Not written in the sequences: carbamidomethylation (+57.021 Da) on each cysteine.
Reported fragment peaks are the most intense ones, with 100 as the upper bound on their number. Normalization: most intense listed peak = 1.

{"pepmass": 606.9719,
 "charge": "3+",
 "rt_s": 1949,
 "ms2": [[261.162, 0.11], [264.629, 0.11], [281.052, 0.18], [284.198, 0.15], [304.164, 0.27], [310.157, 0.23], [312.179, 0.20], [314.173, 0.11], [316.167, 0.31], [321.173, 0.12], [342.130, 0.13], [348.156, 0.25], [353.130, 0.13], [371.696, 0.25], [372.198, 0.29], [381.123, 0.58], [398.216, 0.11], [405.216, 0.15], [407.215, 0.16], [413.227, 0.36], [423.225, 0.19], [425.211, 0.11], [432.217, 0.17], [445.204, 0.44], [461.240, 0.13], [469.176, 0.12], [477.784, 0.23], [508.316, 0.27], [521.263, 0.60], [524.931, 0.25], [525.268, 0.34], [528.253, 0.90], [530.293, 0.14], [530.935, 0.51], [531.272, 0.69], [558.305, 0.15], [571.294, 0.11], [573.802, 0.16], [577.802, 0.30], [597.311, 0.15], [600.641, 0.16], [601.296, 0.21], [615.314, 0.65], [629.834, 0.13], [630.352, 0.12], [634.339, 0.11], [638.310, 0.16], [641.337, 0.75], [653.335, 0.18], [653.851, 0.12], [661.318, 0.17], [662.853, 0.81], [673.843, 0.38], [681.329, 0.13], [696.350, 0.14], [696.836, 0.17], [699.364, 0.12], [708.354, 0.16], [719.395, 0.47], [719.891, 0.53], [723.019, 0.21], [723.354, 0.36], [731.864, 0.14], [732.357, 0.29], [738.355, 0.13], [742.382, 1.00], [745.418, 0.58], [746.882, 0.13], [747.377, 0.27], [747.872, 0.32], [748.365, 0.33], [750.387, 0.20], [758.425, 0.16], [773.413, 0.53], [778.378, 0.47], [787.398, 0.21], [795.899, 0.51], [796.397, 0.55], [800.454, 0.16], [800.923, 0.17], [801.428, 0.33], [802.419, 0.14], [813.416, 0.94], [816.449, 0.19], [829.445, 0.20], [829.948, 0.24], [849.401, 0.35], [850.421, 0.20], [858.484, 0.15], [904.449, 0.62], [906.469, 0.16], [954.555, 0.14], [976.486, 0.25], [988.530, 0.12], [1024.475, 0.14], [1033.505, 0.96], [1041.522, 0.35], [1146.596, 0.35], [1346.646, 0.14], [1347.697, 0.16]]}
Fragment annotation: 264.629 is y4++; 312.179 is y2+; 314.173 is internal AEL; 316.167 is internal PFA; 321.173 is y5++; 348.156 is internal FAE; 371.696 is y6++; 398.216 is y7-H2O++; 405.216 is internal LGYA; 407.215 is y7++; 413.227 is y3+; 461.240 is internal FAEL; 528.253 is y4+; 530.935 is y14+++; 531.272 is y14+++ isotope; 573.802 is y10++; 601.296 is parent-NH3+++; 615.314 is internal PFAELG; 638.310 is y11++; 641.337 is y5+; 673.843 is y12++; 738.355 is y13-H2O++; 742.382 is y6+; 747.377 is y13++; 747.872 is y13++ isotope; 787.398 is y14-NH3++; 795.899 is y14++; 796.397 is y7-NH3+; 813.416 is y7+; 976.486 is y8+; 1033.505 is y9+; 1146.596 is y10+; 1346.646 is y12+
Suggested sequence: DLPFAELGYATLDTHR, probability 99%
Modified residues: none | Theoretical neutral mass: 1817.8948 Da | Mass error: -0.5 ppm | Intensity explained: 43% | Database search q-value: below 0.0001 | Stretches of unproven order: D1-L2, H15-R16

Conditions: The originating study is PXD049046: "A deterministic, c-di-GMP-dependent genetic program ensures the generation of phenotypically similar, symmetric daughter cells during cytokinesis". The biological material was derived from Myxococcus xanthus. Recorded for this sample: material: cells; treatment: biotin 100 µM and cephalexin 35 µg/ml; time: 4 h; medium: 1% CTT liquid medium; extract: streptavidin enrichment of biotinylated proteins, on-bead tryptic digest. Cleavage enzyme: trypsin. Note that the data were acquired on Orbitrap Exploris 480 with HCD fragmentation.